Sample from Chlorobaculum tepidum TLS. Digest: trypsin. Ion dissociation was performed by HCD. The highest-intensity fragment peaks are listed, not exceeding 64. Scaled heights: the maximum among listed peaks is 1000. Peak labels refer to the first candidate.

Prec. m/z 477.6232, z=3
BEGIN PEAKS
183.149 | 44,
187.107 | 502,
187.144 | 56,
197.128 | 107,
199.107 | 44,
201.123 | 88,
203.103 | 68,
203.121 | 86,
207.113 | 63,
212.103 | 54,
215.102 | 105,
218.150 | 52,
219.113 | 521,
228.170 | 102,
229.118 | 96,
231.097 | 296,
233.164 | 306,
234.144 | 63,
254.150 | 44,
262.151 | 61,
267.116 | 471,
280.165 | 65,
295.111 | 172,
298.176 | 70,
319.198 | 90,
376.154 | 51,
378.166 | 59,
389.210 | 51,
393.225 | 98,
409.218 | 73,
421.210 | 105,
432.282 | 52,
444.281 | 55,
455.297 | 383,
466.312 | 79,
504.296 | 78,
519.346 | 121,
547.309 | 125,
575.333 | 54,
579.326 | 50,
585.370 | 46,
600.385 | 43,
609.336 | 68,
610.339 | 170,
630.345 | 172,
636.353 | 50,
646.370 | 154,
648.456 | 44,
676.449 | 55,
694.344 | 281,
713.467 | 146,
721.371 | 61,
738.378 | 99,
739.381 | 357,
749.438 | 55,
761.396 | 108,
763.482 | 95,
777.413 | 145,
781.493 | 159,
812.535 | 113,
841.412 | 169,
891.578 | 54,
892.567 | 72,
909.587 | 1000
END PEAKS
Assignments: y2 (234.144), y4 (444.281), y5 (600.385), y6 (713.467), y7 (812.535), y8 (909.587), y8(2+) (455.297), y9(2+) (519.346), b2 (295.111), y8-18 (891.578), y8-17 (892.567), a2 (267.116), internal PLS-18 (280.165), internal PLS (298.176), internal PVIR (466.312), internal PVIRPL (676.449)
Peptide: YMVKPVIRPLSK - secure, 99%
Monoisotopic mass: 1429.8479 Da | Backbone bonds with an ion: 8 of 11 | Protein's organism: Chlorobaculum tepidum | Order not fixed by the main ion series: Y1-M2, P9-L10, S11-K12